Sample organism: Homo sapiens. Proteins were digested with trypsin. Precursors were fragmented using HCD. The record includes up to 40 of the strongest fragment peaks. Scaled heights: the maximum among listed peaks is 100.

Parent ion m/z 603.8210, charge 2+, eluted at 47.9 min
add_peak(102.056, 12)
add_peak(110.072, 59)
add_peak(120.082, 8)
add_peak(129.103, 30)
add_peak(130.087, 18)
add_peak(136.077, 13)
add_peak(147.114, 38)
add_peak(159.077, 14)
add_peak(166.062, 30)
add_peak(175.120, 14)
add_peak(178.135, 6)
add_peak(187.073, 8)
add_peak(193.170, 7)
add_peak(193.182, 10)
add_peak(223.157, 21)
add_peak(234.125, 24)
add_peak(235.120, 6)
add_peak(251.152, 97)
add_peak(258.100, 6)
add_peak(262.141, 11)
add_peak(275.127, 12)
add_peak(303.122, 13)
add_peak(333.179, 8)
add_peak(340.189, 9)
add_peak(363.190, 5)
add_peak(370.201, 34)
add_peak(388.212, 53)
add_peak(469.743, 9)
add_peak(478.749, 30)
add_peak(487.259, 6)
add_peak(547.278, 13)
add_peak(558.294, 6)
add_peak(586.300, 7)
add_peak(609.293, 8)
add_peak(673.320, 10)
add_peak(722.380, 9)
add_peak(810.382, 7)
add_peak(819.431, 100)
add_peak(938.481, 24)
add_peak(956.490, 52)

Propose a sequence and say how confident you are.
LHHPLEFADK 99%

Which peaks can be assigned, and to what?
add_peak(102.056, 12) E immonium
add_peak(110.072, 59) H immonium
add_peak(120.082, 8) F immonium
add_peak(129.103, 30) y1-H2O
add_peak(130.087, 18) y1-NH3
add_peak(136.077, 13) unknown
add_peak(147.114, 38) y1
add_peak(159.077, 14) int AD-CO
add_peak(166.062, 30) unknown
add_peak(175.120, 14) unknown
add_peak(178.135, 6) unknown
add_peak(187.073, 8) int AD
add_peak(193.170, 7) unknown
add_peak(193.182, 10) unknown
add_peak(223.157, 21) a2
add_peak(234.125, 24) unknown
add_peak(235.120, 6) int HP
add_peak(251.152, 97) b2
add_peak(258.100, 6) unknown
add_peak(262.141, 11) y2
add_peak(275.127, 12) int HH
add_peak(303.122, 13) unknown
add_peak(333.179, 8) y3
add_peak(340.189, 9) int PLE
add_peak(363.190, 5) unknown
add_peak(370.201, 34) b3-H2O
add_peak(388.212, 53) b3
add_peak(469.743, 9) y8-H2O 2+
add_peak(478.749, 30) y8 2+
add_peak(487.259, 6) int PLEF
add_peak(547.278, 13) y9 2+
add_peak(558.294, 6) int PLEFA
add_peak(586.300, 7) unknown
add_peak(609.293, 8) y5
add_peak(673.320, 10) int PLEFAD
add_peak(722.380, 9) y6
add_peak(810.382, 7) unknown
add_peak(819.431, 100) y7
add_peak(938.481, 24) y8-H2O
add_peak(956.490, 52) y8

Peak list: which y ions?
y1, y2, y3, y5, y6, y7, y8 and y9.